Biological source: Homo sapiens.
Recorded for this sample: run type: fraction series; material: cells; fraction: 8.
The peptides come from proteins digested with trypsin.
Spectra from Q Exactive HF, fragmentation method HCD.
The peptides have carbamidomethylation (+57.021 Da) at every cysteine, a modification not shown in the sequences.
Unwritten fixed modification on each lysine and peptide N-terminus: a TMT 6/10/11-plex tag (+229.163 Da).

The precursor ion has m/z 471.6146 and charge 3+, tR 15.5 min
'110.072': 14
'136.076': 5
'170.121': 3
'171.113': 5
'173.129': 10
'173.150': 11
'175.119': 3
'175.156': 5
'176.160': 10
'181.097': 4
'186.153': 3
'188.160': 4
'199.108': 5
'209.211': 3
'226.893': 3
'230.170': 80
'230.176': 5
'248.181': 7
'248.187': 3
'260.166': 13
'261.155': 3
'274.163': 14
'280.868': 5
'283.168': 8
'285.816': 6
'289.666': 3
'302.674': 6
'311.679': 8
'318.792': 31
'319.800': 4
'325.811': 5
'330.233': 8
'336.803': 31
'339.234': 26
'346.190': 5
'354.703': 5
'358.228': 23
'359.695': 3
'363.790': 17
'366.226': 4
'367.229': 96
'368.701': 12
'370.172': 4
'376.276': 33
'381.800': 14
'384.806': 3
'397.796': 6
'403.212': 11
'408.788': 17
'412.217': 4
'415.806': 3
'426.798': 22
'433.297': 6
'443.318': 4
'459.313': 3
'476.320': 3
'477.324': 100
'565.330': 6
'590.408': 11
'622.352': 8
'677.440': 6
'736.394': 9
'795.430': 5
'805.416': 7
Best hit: HPTGNSITK (99%)
Monoisotopic mass: 1411.8189 Da
Precursor error: +2.2 ppm
Share of listed intensity explained: 60%
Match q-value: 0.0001
Source protein: DENN domain-containing protein 4C (DENND4C, Q5VZ89)
Neutral mass: 1411.822 Da
Order taken from the database: P2-T3
Ion assignments: 376.276 y1; 477.324 y2; 590.408 y3; 677.440 y4; 367.229 b1; 565.330 b3; 283.168 b3 2+; 622.352 b4; 311.679 b4 2+; 736.394 b5; 368.701 b5 2+; 412.217 b6 2+; 459.313 y2-H2O; 274.163 b3-H2O 2+; 302.674 b4-H2O 2+; 359.695 b5-H2O 2+; 805.416 b6-H2O; 403.212 b6-H2O 2+; 339.234 a1; 171.113 internal PT-CO; 181.097 internal PT-H2O; 199.108 internal PT; 370.172 internal PTGN; 110.072 imm H; 230.170 intact tag